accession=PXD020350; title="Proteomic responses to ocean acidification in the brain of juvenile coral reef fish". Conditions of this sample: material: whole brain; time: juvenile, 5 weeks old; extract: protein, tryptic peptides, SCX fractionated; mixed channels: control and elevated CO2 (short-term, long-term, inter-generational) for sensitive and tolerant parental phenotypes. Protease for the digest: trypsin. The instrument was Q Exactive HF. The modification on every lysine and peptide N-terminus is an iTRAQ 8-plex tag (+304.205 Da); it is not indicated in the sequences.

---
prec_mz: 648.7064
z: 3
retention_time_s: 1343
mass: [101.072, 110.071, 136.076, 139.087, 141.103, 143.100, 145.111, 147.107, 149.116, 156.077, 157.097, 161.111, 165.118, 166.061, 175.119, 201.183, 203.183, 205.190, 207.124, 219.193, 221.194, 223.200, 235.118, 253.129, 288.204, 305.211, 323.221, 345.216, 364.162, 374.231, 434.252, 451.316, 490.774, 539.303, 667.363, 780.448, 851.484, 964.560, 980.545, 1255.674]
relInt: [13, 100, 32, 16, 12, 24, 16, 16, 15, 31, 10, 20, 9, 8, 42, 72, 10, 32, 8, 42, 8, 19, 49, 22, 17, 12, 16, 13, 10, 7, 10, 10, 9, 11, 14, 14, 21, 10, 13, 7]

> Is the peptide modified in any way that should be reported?
No, none.

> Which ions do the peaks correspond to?
- y1, 175.12
- y4, 539.30
- y5, 667.36
- y6, 780.45
- y7, 851.48
- y8, 964.56
- y10, 1255.67
- b3^2, 345.22
- b5, 980.55
- b5^2, 490.77
- immonium Q, 101.07
- immonium H, 110.07
- immonium Y, 136.08
- whole tag, 305.21

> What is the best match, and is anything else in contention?
1) RLDYQIALQNLHR (0.99)

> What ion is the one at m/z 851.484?
For m/z 851.484, the assignment is y7: the last 7 residues (ALQNLHR), charge 1+.